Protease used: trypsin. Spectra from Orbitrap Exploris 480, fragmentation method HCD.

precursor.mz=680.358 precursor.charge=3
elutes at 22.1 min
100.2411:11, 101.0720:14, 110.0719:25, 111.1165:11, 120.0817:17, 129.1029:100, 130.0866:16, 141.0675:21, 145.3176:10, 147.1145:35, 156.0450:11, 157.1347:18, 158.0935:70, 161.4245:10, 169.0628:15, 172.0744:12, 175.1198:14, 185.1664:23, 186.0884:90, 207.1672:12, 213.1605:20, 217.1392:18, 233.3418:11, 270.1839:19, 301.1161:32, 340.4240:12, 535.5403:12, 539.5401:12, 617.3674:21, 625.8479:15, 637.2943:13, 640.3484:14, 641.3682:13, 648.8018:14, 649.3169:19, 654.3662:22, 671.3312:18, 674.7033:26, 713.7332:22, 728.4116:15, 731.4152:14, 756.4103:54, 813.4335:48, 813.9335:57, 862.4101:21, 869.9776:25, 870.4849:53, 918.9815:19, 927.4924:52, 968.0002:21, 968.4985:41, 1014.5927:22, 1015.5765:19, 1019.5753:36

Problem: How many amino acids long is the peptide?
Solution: Residue count: 19.

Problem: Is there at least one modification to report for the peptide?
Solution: No, there is none to report.

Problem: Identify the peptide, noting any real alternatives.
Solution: NADLNGFGHVHFLGGKVEK (99%)

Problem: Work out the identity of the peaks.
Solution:
110.0719: Imm-H
120.0817: Imm-F
129.1029: y1-H2O+
130.0866: y1-NH3+
147.1145: y1+
158.0935: a2+
169.0628: b2-NH3+
172.0744: internal-NG
186.0884: b2+
301.1161: b3+
617.3674: y6+
625.8479: y11++
654.3662: y12++
756.4103: y14++
813.4335: y15++
813.9335: y15++ isotope
869.9776: y16++
918.9815: y17-NH3++
927.4924: y17++
1014.5927: y9+

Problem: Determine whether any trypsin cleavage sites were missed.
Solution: 1, namely after K16.

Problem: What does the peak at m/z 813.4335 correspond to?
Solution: The signal at m/z 813.4335 is annotated y15++: the last 15 residues (NGFGHVHFLGGKVEK), charge 2+.

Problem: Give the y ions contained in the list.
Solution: y1, y6, y9, y11, y12, y14, y15, y16 and y17.

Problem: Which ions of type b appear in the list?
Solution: b2 and b3.